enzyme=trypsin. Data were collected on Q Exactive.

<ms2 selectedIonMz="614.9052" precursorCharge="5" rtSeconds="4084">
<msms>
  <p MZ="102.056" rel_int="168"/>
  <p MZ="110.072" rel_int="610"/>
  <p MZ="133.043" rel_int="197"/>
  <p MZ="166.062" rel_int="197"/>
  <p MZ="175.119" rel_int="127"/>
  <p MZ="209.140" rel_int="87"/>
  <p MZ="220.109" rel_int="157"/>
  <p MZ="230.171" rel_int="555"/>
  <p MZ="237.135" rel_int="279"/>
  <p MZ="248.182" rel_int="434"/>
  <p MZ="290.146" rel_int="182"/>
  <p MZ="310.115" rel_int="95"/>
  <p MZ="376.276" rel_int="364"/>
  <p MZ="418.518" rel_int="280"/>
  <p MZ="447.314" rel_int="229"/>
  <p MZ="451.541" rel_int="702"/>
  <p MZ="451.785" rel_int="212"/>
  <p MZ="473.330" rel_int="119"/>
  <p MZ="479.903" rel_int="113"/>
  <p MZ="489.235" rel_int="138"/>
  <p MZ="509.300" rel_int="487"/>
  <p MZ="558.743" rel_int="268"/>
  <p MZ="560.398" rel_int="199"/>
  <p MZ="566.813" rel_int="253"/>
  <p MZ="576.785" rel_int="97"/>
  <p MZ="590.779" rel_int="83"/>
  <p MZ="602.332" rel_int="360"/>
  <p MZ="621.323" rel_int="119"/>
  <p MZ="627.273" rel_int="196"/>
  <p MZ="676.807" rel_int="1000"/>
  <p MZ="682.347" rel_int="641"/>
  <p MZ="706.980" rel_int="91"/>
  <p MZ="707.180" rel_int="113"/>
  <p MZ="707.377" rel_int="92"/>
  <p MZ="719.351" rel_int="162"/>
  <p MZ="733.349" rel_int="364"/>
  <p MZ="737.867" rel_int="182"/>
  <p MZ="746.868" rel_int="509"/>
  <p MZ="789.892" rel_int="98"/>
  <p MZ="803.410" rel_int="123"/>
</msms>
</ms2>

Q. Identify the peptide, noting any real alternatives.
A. VHK(+229.16)EC(+57.02)C(+57.02)HGDLLEC(+57.02)ADDRADLAK(+229.16)
Confidence in the match: 99%

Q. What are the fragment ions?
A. 102.056 = Imm-E; 110.072 = Imm-H; 133.043 = Imm-C(cam); 209.140 = a2; 230.171 = intact tag; 237.135 = b2; 310.115 = HGD internal; 376.276 = y1; 447.314 = y2; 451.541 = b9(3+); 451.785 = y6(2+); 489.235 = b10(3+); 509.300 = y7(2+); 560.398 = y3; 566.813 = y8(2+); 590.779 = b7(2+); 602.332 = y9(2+); 676.807 = b9(2+); 682.347 = y10(2+); 733.349 = b10(2+); 737.867 = y11-18(2+); 746.868 = y11(2+); 789.892 = b11(2+); 803.410 = y12(2+)

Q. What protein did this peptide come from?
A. Albumin (ALB, P02769), residues 264 to 285.

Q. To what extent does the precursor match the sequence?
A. Expected m/z 614.9040; deviation +2.0 ppm.